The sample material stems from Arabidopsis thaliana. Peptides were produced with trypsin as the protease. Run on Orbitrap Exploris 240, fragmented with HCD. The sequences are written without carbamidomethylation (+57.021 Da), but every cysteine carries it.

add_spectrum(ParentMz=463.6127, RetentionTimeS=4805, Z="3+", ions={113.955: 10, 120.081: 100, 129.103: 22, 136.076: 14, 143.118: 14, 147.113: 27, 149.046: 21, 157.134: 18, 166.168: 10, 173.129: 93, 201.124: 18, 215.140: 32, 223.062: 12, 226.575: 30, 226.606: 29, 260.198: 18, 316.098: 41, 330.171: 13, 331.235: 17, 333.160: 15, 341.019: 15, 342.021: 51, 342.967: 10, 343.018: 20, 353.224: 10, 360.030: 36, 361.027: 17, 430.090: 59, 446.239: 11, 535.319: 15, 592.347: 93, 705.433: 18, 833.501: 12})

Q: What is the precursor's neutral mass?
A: 1387.816 Da, obtained as 3 × (m/z − 1.00728).

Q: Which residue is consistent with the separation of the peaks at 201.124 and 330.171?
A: The match is glutamate (E): gap 129.047, residue mass 129.043.

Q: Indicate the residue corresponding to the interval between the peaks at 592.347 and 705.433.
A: Here the gap is 113.086, a match for leucine or isoleucine (L/I) with its residue mass of 113.084.

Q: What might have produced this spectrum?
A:
1) SLEILGALGGFALK, probability 0.99

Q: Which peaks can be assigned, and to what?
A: 120.08 immonium F, 173.13 a2+, 592.35 y6+, 147.11 y1+, 129.10 y1-H2O+, 705.43 y7+, 260.20 y2+, 201.12 b2+, 331.24 y3+, 535.32 y5+, 333.16 int GGFA, 330.17 b3+, 833.50 y9+, 353.22 y7++

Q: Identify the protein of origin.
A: Protein ACTIVITY OF BC1 COMPLEX KINASE 3, chloroplastic (ABC1K3, Q9MA15), residues 116 to 129; the same sequence is also encoded elsewhere (other genes: 1).